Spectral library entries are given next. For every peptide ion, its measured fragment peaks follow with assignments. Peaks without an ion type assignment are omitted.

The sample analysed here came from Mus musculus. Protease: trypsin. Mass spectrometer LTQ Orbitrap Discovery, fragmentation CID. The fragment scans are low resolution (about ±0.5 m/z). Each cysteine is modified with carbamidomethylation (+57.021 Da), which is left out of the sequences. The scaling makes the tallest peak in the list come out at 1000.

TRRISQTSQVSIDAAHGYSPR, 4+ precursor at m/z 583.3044
358.6|319 y6²⁺
529.7|106 b9²⁺
614.5|40 b5
737.1|1000 b13²⁺
772.4|263 b14²⁺
787.5|46 y7
808.3|862 b15²⁺
973.5|32 y9
Match probability: 99%

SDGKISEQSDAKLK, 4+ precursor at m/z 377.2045
129.2|50 y1-H2O
203.1|96 b2
230.2|306 y4²⁺
386.4|154 y7-H2O²⁺
429.3|193 y12-H2O³⁺
435.4|1000 y12³⁺
442.4|38 y4-NH3
450.8|95 y8-H2O²⁺
460.0|71 y8²⁺
467.8|88 y13-H2O³⁺
473.7|474 y13³⁺
503.4|76 y9²⁺
588.5|45 b6
661.4|23 y6
845.5|21 b8
Match probability: 99%